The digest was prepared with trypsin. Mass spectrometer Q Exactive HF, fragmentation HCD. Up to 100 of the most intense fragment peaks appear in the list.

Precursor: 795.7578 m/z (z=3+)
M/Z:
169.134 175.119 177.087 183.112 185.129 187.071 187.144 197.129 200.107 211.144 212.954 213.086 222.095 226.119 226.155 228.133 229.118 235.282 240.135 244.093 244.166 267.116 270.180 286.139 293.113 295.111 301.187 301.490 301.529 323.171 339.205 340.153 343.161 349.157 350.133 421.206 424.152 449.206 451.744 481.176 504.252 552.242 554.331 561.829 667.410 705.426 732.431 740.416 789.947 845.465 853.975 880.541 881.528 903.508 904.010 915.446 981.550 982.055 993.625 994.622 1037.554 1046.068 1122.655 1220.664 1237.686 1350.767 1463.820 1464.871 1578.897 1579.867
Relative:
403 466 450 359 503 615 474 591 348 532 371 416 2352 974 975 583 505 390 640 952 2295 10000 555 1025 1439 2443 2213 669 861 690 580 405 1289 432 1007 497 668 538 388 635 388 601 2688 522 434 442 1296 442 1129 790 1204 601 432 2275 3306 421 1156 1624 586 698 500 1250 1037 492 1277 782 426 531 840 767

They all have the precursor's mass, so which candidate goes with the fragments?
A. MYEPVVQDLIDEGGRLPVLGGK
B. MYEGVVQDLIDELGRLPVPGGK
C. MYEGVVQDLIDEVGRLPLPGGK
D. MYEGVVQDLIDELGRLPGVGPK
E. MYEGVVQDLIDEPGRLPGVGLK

Answer: D
The counts of b and y ions that match are 4 for A, 18 for B, 15 for C, 20 for D and 15 for E.

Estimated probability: 99%
Peak labels:
267.116: a_2
904.010: y_17^2+ isotope
554.331: y_6
295.111: b_2
244.166: y_2
903.508: y_17^2+
301.187: y_3
982.055: y_19^2+ isotope
293.113: YE internal
732.431: y_14^2+
343.161: VQD internal
1237.686: y_12
1046.068: y_20^2+
853.975: y_16^2+
981.550: y_19^2+
789.947: y_15^2+
1122.655: y_11
286.139: EGV internal
350.133: YEG internal
226.155: y_2-18
244.093: QD internal
1578.897: y_15
845.465: y_16-17^2+
1350.767: y_13
994.622: y_10 isotope
424.152: b_3
481.176: b_4
187.071: EG internal
880.541: y_9
993.625: y_10
228.133: VQ internal
449.206: YEGV internal
211.144: LP internal
561.829: y_11^2+
229.118: DL internal
1037.554: y_20-17^2+
1220.664: y_12-17
667.410: y_7